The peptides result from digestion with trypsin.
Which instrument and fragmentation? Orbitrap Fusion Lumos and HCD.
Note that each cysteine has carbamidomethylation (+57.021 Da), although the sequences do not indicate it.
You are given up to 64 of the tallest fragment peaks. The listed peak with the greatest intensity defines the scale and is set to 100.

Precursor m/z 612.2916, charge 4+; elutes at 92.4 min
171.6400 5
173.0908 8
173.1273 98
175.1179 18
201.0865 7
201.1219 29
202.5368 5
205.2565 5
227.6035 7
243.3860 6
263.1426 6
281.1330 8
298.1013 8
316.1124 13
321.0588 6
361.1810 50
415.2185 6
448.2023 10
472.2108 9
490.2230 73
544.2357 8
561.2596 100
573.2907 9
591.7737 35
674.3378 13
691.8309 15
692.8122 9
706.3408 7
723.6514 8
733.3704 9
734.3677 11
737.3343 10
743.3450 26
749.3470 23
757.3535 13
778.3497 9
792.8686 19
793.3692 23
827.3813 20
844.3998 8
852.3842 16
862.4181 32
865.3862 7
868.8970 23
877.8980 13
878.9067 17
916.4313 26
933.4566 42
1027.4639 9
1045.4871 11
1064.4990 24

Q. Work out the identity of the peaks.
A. AQ[Deamidated]-CO internal (173.0908); a2 (173.1273); y1 (175.1179); AQ[Deamidated] internal (201.0865); b2 (201.1219); y5²⁺ (281.1330); EDA-H2O internal (298.1013); EDA internal (316.1124); y3 (361.1810); TLAQ[Deamidated] internal (415.2185); y4-H2O (472.2108); y4 (490.2230); y5-NH3 (544.2357); y5 (561.2596); y6 (674.3378); b12²⁺ (691.8309); y19³⁺ (706.3408); y20³⁺ (749.3470); b13²⁺ (757.3535); b14²⁺ (792.8686); b14²⁺ iso1 (793.3692); b15-H2O²⁺ (827.3813); y15²⁺ (852.3842); y8 (862.4181); b16-H2O²⁺ (877.8980); y16²⁺ (916.4313); y9 (933.4566); y10 (1064.4990)

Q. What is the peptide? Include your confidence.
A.
1) TVEDAVKEMLEHMASTLAQ[Deamidated]GER [0.99]

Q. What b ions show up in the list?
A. b2, b12, b13 and b14.